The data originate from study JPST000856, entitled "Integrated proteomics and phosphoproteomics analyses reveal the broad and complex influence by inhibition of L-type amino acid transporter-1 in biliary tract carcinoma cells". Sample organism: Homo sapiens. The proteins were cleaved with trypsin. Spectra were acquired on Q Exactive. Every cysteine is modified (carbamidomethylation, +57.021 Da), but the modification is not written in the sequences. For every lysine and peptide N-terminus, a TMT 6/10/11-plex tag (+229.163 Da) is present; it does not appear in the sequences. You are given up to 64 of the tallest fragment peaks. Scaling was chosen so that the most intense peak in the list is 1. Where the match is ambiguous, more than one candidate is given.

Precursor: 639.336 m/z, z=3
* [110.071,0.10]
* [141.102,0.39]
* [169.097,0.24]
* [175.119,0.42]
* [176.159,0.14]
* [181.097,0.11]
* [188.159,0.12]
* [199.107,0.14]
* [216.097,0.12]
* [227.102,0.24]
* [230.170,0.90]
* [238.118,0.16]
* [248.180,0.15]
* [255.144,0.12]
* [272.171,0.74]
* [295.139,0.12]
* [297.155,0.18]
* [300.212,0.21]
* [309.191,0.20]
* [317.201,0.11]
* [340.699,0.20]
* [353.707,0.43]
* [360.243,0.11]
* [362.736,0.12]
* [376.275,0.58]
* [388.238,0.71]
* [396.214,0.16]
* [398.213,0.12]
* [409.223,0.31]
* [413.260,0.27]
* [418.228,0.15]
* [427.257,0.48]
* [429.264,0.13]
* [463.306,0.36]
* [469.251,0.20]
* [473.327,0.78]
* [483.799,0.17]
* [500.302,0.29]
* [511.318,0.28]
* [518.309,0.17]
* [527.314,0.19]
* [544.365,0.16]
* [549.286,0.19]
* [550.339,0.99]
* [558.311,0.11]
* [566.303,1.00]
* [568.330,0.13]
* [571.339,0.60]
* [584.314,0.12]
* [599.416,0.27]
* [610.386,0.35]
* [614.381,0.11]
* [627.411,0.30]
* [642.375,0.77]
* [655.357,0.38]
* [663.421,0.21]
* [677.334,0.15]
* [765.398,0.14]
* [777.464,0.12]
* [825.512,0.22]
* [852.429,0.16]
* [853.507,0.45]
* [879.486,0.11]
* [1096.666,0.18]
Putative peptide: RAAVPELSAQPAGS[Phospho]PR
Conf.: confident, 99%
Chemical formula: C76[13C]4H136N24[15N]O27P; Calculated mass: 1914.9880 Da; Explained intensity: 38%; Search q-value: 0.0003; Protein: Wilms tumor protein 1-interacting protein (WTIP, A6NIX2); Location: 75-90; Species: Homo sapiens; Neutral mass: 1914.986 Da
Assignments:
y1+: 175.119
intact tag: 230.170
y2-NH3+: 255.144
y2+: 272.171
int. AQP: 297.155
b5++: 362.736
y4-H3PO4+: 398.213
b6++: 427.257
y5-H3PO4+: 469.251
b7++: 483.799
b3-NH3+: 511.318
b8-H2O++: 518.309
b8++: 527.314
y6-H3PO4+: 566.303
a4+: 599.416
b4-NH3+: 610.386
b4+: 627.411
y8-H3PO4+: 765.398
a6+: 825.512
y9-H3PO4+: 852.429
b6+: 853.507